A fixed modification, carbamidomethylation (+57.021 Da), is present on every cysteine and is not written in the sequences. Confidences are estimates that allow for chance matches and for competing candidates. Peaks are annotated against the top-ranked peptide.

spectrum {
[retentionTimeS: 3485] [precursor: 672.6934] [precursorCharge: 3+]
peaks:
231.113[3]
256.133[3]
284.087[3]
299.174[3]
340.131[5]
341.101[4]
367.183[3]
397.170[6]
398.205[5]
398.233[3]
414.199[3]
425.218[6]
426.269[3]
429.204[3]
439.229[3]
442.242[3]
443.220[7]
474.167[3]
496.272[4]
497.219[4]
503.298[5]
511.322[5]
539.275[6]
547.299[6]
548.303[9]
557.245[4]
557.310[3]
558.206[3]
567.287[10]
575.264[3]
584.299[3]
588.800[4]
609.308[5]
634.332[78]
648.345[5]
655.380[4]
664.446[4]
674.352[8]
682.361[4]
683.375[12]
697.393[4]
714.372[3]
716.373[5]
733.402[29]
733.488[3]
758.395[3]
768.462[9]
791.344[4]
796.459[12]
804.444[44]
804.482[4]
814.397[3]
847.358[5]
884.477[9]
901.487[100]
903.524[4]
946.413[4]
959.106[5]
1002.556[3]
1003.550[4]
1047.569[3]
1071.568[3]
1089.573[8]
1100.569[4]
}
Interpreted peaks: 547.299 = y4, 634.332 = y5 +S, 733.402 = y6 +V, 804.444 = y7 +A, 901.487 = y8 +P, 1002.556 = y9 +T, 1089.573 = y10 +S, 511.322 = b5, 683.375 = b7 +DG, 796.459 = b8 +I, 716.373 = y6-NH3, 884.477 = y8-NH3, 442.242 = y8-H2O^2, 1071.568 = y10-H2O, 655.380 = a7, 768.462 = a8, 414.199 = internal IGQD
Best match: LVIGQDGIMSTPAVSCVIR (near certain)
Mods: only the fixed ones
Error: +2.0 ppm
Explained intensity: 62%

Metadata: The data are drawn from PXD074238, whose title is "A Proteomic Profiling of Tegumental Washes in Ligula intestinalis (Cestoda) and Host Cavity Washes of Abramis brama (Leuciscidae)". Washes in PBS with protease inhibitors; SDS lysis, TCEP reduction, chloroacetamide alkylation, S-Trap trypsin digestion; nano-LC on Aurora C18 column, 70-min gradient; timsTOF Pro positive-mode DDA-PASEF. Conditions of this sample: extract: PBS wash with protease inhibitors. Cleavage enzyme: trypsin. Acquired on timsTOF Pro.